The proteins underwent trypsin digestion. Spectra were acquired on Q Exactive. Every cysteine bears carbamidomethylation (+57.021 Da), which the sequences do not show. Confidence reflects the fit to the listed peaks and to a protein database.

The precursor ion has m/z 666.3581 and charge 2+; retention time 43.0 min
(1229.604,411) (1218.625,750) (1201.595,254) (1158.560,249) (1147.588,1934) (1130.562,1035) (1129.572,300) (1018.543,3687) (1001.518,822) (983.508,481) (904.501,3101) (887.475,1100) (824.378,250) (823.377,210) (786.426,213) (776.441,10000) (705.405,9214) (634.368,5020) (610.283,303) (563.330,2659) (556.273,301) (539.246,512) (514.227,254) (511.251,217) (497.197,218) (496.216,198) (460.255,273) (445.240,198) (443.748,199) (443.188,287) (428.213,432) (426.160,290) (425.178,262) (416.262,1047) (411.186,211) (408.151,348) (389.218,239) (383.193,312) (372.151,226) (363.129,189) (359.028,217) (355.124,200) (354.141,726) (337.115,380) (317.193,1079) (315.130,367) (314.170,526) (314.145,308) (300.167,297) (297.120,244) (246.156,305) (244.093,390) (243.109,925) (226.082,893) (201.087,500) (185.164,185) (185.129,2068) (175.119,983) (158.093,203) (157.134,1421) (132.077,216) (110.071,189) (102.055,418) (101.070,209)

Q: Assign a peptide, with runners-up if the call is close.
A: LAENQAAAFVAAR [0.99]

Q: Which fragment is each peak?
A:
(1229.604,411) [?] (1218.625,750) [y_12] (1201.595,254) [y_12-NH3] (1158.560,249) [?] (1147.588,1934) [y_11] (1130.562,1035) [y_11-NH3] (1129.572,300) [y_11-H2O] (1018.543,3687) [y_10] (1001.518,822) [y_10-NH3] (983.508,481) [?] (904.501,3101) [y_9] (887.475,1100) [y_9-NH3] (824.378,250) [?] (823.377,210) [?] (786.426,213) [?] (776.441,10000) [y_8] (705.405,9214) [y_7] (634.368,5020) [y_6] (610.283,303) [b_6-NH3] (563.330,2659) [y_5] (556.273,301) [b_5] (539.246,512) [b_5-NH3] (514.227,254) [?] (511.251,217) [?] (497.197,218) [?] (496.216,198) [?] (460.255,273) [?] (445.240,198) [?] (443.748,199) [?] (443.188,287) [int. AENQ] (428.213,432) [b_4] (426.160,290) [?] (425.178,262) [?] (416.262,1047) [y_4] (411.186,211) [b_4-NH3] (408.151,348) [?] (389.218,239) [int. AAFV] (383.193,312) [?] (372.151,226) [int. ENQ] (363.129,189) [?] (359.028,217) [?] (355.124,200) [?] (354.141,726) [int. ENQ-H2O] (337.115,380) [?] (317.193,1079) [y_3] (315.130,367) [int. AEN] (314.170,526) [b_3] (314.145,308) [int. NQA] (300.167,297) [y_3-NH3] (297.120,244) [int. AEN-H2O] (246.156,305) [y_2] (244.093,390) [int. EN] (243.109,925) [int. NQ] (226.082,893) [int. EN-H2O] (201.087,500) [int. AE] (185.164,185) [?] (185.129,2068) [b_2] (175.119,983) [y_1] (158.093,203) [y_1-NH3] (157.134,1421) [a_2] (132.077,216) [?] (110.071,189) [?] (102.055,418) [imm. E] (101.070,209) [imm. Q]

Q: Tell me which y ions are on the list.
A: y1, y2, y3, y4, y5, y6, y7, y8, y9, y10, y11 and y12.